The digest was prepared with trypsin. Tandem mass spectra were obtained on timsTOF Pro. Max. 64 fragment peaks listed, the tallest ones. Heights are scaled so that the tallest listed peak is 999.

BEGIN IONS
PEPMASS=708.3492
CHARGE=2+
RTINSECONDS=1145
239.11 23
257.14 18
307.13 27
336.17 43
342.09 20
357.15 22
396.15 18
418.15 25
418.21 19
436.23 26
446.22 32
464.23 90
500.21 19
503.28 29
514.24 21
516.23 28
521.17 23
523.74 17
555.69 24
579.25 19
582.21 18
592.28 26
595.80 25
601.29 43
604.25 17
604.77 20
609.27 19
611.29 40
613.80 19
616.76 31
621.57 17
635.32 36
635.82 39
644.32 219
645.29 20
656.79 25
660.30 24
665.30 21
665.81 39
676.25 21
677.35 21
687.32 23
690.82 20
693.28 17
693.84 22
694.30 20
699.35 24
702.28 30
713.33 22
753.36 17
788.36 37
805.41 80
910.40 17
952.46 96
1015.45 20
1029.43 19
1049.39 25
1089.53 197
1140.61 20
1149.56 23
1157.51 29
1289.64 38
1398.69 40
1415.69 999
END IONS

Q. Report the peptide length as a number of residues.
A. Peptide length = 13 residues.

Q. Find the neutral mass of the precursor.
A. Evaluating 2 × (m/z − 1.00728) gives 1414.684 Da.

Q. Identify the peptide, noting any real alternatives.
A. GAPTHFQSSDQIK
Match confidence: very strong
Other contenders: none

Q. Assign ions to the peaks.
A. int. PTH = 336.17, int. QSSD = 418.15, a(5) = 436.23, b(5)-H2O = 446.22, b(5) = 464.23, y(4) = 503.28, int. THFQ = 514.24, y(10)²⁺ = 595.80, b(6) = 611.29, y(11)-H2O²⁺ = 635.32, y(11)-NH3²⁺ = 635.82, y(11)²⁺ = 644.32, y(6) = 677.35, precursor-H2O²⁺ = 699.35, y(7)-NH3 = 788.36, y(7) = 805.41, y(8) = 952.46, y(9) = 1089.53, precursor = 1415.69